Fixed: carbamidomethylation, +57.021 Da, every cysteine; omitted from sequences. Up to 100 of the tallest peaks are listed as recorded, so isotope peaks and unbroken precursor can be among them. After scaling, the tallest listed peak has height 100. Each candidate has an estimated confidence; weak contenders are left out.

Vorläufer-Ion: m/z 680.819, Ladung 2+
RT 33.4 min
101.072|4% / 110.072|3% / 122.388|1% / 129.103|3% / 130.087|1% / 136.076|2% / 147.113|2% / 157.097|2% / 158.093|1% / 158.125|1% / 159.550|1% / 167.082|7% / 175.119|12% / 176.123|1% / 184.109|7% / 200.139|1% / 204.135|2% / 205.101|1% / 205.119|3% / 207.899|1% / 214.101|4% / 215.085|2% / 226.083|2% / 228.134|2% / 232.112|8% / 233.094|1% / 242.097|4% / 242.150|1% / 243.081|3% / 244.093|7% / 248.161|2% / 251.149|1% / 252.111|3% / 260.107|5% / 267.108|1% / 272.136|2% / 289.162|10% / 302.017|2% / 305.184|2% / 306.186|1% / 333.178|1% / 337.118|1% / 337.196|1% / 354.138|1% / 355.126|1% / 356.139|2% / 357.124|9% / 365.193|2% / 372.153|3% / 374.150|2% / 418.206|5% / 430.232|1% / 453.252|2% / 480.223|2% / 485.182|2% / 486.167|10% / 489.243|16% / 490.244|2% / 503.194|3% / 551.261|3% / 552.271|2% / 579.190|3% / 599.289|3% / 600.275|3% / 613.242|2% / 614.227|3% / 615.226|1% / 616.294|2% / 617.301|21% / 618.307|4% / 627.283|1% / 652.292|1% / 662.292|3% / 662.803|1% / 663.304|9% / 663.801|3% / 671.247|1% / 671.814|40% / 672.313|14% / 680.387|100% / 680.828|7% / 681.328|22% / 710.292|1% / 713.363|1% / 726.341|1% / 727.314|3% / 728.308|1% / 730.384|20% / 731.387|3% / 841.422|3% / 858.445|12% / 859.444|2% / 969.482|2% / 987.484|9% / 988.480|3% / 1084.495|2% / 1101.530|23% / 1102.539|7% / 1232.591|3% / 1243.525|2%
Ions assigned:
- y_1 +R, 175.119
- y_2 +N, 289.162
- y_3 +E, 418.206
- y_4 +A, 489.243
- y_5 +Q, 617.301
- y_6 +L, 730.384
- y_7 +Q, 858.445
- y_8 +E, 987.484
- y_9 +N, 1101.530
- b_2 +QM, 260.107
- b_3 +N, 374.150
- b_4 +E, 503.194
- y_1-NH3, 158.093
- y_2-NH3, 272.136
- y_5-H2O, 599.289
- y_5-NH3, 600.275
- y_6-NH3, 713.363
- y_7-NH3, 841.422
- y_8-H2O, 969.482
- y_9-NH3, 1084.495
- b_2-H2O, 242.097
- b_2-NH3, 243.081
- b_3-H2O, 356.139
- b_3-NH3, 357.124
- b_4-H2O, 485.182
- b_4-NH3, 486.167
- b_5-H2O, 613.242
- b_5-NH3, 614.227
- b_6-NH3, 727.314
- a_1, 101.072
- a_2, 232.112
- parent-H2O++, 671.814
- int. NE-H2O, 226.083
- int. QL, 242.150
- int. NE, 244.093
- int. NEQ, 372.153
- y_1 iso1, 176.123
- y_4 iso1, 490.244
- b_5-NH3 iso1, 615.226
- y_5 iso1, 618.307
- parent-H2O++ iso1, 672.313
- y_6 iso1, 731.387
- y_7 iso1, 859.444
- y_8 iso1, 988.480
- y_9 iso1, 1102.539
Assignment: QMNEQLQAENR
Assignment confidence: high, 99%
Mods: none; Formula: C53H89N19O21S; Intensity explained: 55%; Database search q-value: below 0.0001; From protein: Isoform 3 of Protein phosphatase 1 regulatory subunit 12B (PPP1R12B, O60237-3); Organism: Homo sapiens

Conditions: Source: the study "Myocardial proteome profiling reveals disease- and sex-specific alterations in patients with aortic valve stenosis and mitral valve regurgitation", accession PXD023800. Sample origin: Homo sapiens. Left ventricular myocardial biopsies from patients with aortic valve stenosis, mitral valve regurgitation and healthy donor hearts were profiled by label-free proteomics to find disease- and sex-specific protein changes. Individual samples were measured on an Orbitrap Fusion, and a pooled reference peptide mix from all groups was measured on a Q Exactive HF-X. The proteins had been digested by trypsin. Fragment ions were generated by HCD.